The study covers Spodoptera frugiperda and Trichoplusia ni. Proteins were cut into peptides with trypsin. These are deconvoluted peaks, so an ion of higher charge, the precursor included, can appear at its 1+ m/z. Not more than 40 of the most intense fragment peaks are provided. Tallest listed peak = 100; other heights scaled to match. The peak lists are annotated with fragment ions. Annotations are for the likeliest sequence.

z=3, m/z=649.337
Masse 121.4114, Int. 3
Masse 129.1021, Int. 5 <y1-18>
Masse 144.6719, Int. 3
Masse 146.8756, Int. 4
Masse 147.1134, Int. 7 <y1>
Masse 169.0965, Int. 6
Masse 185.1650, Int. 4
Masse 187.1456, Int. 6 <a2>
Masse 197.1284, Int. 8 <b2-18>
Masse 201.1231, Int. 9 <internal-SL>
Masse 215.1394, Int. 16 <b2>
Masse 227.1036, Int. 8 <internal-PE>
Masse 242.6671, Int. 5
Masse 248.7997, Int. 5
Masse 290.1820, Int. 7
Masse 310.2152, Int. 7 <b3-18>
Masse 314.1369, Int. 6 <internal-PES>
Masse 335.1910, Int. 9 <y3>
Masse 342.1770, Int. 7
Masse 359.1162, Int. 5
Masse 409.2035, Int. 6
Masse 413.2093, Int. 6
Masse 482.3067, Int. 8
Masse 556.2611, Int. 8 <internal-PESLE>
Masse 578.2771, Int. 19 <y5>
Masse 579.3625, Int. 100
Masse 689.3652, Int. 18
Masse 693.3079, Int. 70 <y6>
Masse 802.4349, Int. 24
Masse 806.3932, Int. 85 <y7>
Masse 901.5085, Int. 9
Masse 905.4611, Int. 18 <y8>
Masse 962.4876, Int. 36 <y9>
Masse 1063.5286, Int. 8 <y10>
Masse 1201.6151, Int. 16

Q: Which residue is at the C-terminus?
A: Lysine (K).

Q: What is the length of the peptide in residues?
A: It has 18 residues.

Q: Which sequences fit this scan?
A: ITLPESLETGVIDDQTSK (0.99)

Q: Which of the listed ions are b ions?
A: b2.

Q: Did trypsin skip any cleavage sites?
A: None.

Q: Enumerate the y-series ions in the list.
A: y1, y3, y5, y6, y7, y8, y9 and y10.